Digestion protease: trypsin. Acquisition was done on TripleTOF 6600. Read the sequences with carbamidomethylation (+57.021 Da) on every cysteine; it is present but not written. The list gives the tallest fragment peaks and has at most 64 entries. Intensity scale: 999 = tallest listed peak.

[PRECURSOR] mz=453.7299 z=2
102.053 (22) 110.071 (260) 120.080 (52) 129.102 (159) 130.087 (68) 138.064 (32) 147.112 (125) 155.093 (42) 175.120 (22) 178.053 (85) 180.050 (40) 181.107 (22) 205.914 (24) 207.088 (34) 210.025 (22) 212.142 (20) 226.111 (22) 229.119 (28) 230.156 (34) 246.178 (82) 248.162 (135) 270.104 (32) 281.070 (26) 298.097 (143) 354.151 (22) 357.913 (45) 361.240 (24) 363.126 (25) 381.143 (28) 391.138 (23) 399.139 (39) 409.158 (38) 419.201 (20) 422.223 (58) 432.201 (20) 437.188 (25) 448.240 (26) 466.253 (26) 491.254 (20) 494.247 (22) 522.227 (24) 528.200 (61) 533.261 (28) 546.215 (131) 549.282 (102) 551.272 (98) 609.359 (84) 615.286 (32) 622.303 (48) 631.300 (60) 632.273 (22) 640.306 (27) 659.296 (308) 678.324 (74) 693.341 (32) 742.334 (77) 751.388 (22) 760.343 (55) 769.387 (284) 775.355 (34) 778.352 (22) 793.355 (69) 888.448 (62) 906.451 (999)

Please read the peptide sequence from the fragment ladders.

Precursor at m/z 453.7299 and 2+, hence neutral mass 905.445 Da.

y series, C-terminal end first, starting from the mass of water plus a proton (19.018):
y1 147.112: +128.094 = K
y2 248.162: +101.050 = T
y3 361.240: +113.078 = L/I
y5 609.359: +248.119 = a gap that may be F + T (this step gives no order)
y6 769.387: +160.028 = C(+57.02)
MH+ minus the last y ion: 137.07 = H

b series, read from the N-terminus, beginning at a proton (1.007):
b2 298.097: +297.090 = a gap that may be C(+57.02) + H (this step gives no order)
b3 399.139: +101.042 = T
b4 546.215: +147.076 = F
b5 659.296: +113.081 = L/I
b6 760.343: +101.047 = T
MH+ minus water minus the last b ion: 128.10 = K

It matches HCTFITK, which is 905.443 Da by calculation. Caveat: nothing in these steps tells L from I.

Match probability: 99%
Assigned peaks: parent at 906.451; b(5) at 659.296; y(6) at 769.387; immonium H at 110.071; y(1)-H2O at 129.102; b(2) at 298.097; y(2) at 248.162; b(4) at 546.215; y(1) at 147.112; y(5) at 609.359; b(6)-H2O at 742.334; y(1)-NH3 at 130.087; b(4)-H2O at 528.200; a(5) at 631.300; b(6) at 760.343; immonium F at 120.080; b(3) at 399.139; a(2) at 270.104; y(3) at 361.240; y(6)-H2O at 751.388